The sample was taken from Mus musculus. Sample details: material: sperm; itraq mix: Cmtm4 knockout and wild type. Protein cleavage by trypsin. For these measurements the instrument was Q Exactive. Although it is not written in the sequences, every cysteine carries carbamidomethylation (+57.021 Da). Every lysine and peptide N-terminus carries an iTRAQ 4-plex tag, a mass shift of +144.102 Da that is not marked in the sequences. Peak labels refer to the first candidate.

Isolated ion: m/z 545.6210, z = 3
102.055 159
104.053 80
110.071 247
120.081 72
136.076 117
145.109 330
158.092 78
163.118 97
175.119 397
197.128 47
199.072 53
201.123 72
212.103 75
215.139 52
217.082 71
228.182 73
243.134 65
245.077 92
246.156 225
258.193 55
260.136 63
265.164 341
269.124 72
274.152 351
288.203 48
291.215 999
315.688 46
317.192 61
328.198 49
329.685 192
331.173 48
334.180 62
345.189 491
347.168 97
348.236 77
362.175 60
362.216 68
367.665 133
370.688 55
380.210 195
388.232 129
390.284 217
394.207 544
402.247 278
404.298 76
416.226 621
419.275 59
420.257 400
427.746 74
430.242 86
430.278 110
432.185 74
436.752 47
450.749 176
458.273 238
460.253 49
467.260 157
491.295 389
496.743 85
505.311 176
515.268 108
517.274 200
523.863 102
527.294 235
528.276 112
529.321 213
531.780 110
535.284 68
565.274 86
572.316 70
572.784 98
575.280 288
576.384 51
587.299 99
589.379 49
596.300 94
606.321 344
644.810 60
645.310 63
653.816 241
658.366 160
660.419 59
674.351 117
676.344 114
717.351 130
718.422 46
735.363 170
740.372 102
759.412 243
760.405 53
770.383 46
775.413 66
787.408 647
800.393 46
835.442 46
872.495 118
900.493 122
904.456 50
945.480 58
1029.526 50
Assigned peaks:
Imm-E: 102.055
intact tag: 145.109
b3++: 265.164
y1+: 291.215
b4++: 329.685
b5++: 394.207
y2-H2O+: 402.247
y2+: 420.257
b6++: 450.749
y3+: 491.295
b7++: 515.268
b3+: 529.321
b8++: 572.784
y4+: 606.321
b4+: 658.366
y5-H2O+: 717.351
y5+: 735.363
a5+: 759.412
b5-NH3+: 770.383
b5+: 787.408
a6+: 872.495
b6+: 900.493
b7+: 1029.526
Top hit: RLDEELEDAEK
Est. probability: 99%
Modifications: only the fixed ones | Error: +0.6 ppm | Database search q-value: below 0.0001 | Taxon: Mus musculus | Residues whose order the peaks leave open: R1-D3